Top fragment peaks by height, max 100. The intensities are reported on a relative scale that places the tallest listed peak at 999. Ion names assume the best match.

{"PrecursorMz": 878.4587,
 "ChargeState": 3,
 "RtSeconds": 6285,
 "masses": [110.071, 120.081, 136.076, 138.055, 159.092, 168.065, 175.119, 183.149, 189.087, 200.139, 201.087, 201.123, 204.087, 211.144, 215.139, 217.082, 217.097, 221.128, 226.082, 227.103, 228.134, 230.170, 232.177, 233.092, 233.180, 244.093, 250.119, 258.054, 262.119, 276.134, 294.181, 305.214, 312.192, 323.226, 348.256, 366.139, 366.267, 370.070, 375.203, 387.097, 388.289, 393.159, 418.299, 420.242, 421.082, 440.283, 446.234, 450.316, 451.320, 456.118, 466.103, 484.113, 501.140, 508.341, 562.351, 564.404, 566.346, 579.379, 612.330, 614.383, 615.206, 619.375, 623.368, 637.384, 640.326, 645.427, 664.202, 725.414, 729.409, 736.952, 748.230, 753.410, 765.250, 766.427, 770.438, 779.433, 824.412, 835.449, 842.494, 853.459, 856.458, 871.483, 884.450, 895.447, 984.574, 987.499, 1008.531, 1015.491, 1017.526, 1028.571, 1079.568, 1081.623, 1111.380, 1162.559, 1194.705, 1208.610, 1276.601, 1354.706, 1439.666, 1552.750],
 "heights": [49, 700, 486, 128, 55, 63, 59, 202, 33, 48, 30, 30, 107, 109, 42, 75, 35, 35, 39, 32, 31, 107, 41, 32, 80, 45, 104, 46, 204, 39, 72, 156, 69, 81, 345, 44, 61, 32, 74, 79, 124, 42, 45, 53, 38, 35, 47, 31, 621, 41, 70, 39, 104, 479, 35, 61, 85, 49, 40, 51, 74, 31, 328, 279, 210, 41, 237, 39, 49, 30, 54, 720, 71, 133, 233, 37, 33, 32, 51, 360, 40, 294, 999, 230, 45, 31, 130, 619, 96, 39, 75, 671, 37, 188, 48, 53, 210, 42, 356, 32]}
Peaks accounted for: 451.320 is y(1) | 566.346 is y(2) | 623.368 is y(3) | 770.438 is y(4) | 871.483 is y(5) | 984.574 is y(6) | 1081.623 is y(7) | 1194.705 is y(8) | 420.242 is b(1) | 640.326 is b(3) | 753.410 is b(4) | 884.450 is b(5) | 1015.491 is b(6) | 1162.559 is b(7) | 1276.601 is b(8) | 1439.666 is b(9) | 1552.750 is b(10) | 612.330 is a(3) | 725.414 is a(4) | 856.458 is a(5) | 987.499 is a(6) | 183.149 is internal LP-CO | 211.144 is internal LP | 215.139 is internal IT | 262.119 is internal FN | 294.181 is internal PIT-H2O | 312.192 is internal PIT | 393.159 is internal MFN | 120.081 is Imm-F | 136.076 is Imm-Y | 305.214 is cleaved tag
Possible identities:
  [TMTpro]-DGYIMMFNYLPITFGDK[TMTpro] (confidence 99%)
Mods: a TMTpro tag on the N-terminus and a TMTpro tag on K17
Elemental formula: C111[13C]14H187N21[15N]4O32S2
Calculated monoisotopic mass: 2632.3566 Da
Explained intensity: 59%
Bonds covered: 15 of 16
Neutral mass: 2632.354 Da
Stretches of unproven order: G2-Y3

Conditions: Sampled organism(s): Rattus norvegicus. Conditions of this sample: material: hippocampus; time: aged (70 weeks old at start); tmt mix: ethanol gavage and water gavage rats; fraction: 18. The peptides result from digestion with trypsin. The data come from Q Exactive HF.